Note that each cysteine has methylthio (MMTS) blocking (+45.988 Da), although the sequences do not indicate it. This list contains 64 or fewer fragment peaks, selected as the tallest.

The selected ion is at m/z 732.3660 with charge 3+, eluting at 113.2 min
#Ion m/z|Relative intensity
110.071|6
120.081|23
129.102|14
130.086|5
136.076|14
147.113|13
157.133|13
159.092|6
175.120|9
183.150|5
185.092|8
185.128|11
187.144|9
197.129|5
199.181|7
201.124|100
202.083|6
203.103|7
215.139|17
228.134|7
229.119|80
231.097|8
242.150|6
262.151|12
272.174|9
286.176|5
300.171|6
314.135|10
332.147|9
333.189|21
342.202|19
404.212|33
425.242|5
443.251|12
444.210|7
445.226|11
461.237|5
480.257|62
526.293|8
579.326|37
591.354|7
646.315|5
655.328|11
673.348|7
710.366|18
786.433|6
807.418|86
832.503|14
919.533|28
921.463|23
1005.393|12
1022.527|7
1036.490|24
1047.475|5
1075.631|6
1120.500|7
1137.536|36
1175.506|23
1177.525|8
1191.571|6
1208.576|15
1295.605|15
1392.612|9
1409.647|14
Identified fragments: 175.120 = y1 | 262.151 = y2 | 333.189 = y3 | 480.257 = y4 | 579.326 = y5 | 710.366 = y6 | 807.418 = y7 | 404.212 = y7²⁺ | 921.463 = y8 | 461.237 = y8²⁺ | 1036.490 = y9 | 1137.536 = y10 | 1208.576 = y11 | 1295.605 = y12 | 1409.647 = y13 | 229.119 = b2 | 342.202 = b3 | 443.251 = b4 | 786.433 = b7 | 1392.612 = y13-NH3 | 425.242 = b4-H2O | 526.293 = b5-H2O | 655.328 = b6-H2O | 201.124 = a2 | 185.092 = int(TT-H2O) | 187.144 = int(IT-CO) | 197.129 = int(IT-H2O) | 202.083 = int(NS) | 203.103 = int(TT) | 215.139 = int(IT) | 228.134 = int(LN) | 231.097 = int(TE) | 314.135 = int(TTE-H2O) | 332.147 = int(TTE) | 444.210 = int(ELNS) | 120.081 = immonium F
ID: DIITTELNSATDNPMVFASR
Probability correct: 0.99
Mods: none | Molecular formula: C93H151N25O34S | Monoisotopic mass: 2194.0576 Da | Precursor error: +8.5 ppm | Bonds covered: 16 of 19 | Source protein: Histidine ammonia-lyase (Hal, P21213) | Position in protein: 416-435 | Organism: Rattus norvegicus | Observed mass: 2194.076 Da

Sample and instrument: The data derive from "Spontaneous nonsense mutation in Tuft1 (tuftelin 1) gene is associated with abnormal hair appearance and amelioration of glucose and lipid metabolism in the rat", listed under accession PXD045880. The sample material stems from Rattus norvegicus. Recorded for this sample: strain: BXH6 recombinant inbred; material: liver; genotype: wild type. The protease used was trypsin. Measured on Orbitrap Exploris 480 (HCD).